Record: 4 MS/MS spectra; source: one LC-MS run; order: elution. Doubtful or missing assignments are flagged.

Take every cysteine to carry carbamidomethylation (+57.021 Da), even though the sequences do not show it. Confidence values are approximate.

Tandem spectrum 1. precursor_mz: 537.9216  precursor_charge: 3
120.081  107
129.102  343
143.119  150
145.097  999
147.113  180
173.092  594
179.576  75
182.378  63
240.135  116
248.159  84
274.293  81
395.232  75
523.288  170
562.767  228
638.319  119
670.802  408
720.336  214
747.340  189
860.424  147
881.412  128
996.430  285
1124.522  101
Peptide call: no reliable match

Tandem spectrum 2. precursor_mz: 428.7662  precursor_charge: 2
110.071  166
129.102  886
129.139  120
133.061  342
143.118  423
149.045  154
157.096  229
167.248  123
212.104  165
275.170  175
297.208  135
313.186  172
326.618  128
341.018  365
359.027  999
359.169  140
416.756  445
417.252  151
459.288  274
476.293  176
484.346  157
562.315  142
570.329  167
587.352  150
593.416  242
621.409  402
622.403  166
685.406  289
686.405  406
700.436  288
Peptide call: GVIQAIQK, probability 0.75
Annotation:
m/z 129.102: a2
m/z 157.096: b2
m/z 275.170: y2
m/z 313.186: IQA internal
m/z 459.288: y4
m/z 570.329: y5-NH3
m/z 587.352: y5
m/z 700.436: y6

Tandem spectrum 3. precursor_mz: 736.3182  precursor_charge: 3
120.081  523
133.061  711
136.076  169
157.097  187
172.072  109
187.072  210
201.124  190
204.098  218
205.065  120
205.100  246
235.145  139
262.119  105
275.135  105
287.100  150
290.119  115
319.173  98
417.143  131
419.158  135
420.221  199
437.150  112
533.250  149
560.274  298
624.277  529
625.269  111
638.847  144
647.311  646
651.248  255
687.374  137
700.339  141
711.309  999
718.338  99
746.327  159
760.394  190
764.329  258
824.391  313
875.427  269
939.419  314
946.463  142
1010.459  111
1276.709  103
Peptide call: TMGM(ox)VDIFNGDADLSGM(ox)TGSR, probability 0.85; TM(ox)GMVDIFNGDADLSGM(ox)TGSR, probability 0.15
The doubt is over which residue is modified.
Annotation for the leading candidate:
m/z 120.081: imm(F)
m/z 172.072: NG internal
m/z 187.072: DA internal
m/z 201.124: LS internal
m/z 205.065: GM(ox) internal
m/z 205.100: a2
m/z 262.119: a3
m/z 287.100: NGD internal
m/z 290.119: b3
m/z 319.173: y3
m/z 419.158: GM(ox)VD internal
m/z 420.221: y4
m/z 437.150: b4
m/z 624.277: y6
m/z 647.311: y7-CH4SO
m/z 651.248: b6
m/z 711.309: y7
m/z 746.327: b7-H2O
m/z 760.394: y8-CH4SO
m/z 764.329: b7
m/z 824.391: y8
m/z 875.427: y9-CH4SO
m/z 939.419: y9
m/z 946.463: y10-CH4SO
m/z 1010.459: y10

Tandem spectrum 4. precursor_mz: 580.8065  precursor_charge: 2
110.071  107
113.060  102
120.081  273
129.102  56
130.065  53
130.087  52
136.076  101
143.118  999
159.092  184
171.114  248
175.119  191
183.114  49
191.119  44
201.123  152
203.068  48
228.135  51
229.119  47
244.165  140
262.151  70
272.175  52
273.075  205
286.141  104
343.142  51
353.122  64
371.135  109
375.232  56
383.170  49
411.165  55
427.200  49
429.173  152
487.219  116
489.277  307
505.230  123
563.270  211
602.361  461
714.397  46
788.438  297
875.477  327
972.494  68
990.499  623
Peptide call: GIDSWINLSR, probability 0.99
Annotation:
m/z 143.118: a2
m/z 159.092: imm(W)
m/z 171.114: b2
m/z 175.119: y1
m/z 183.114: LS-H2O internal
m/z 201.123: LS internal
m/z 203.068: DS internal
m/z 228.135: IN internal
m/z 229.119: ID internal
m/z 262.151: y2
m/z 286.141: b3
m/z 375.232: y3
m/z 489.277: y4
m/z 602.361: y5
m/z 788.438: y6
m/z 875.477: y7
m/z 972.494: y8-H2O
m/z 990.499: y8

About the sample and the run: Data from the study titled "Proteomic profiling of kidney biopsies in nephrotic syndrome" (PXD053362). Sample: Homo sapiens. The sample: material: laser-microdissected kidney biopsy tissue (FFPE); clinical group: idiopathic nephrotic syndrome. Digest: trypsin. Recorded with HCD fragmentation (instrument: Orbitrap Exploris 480).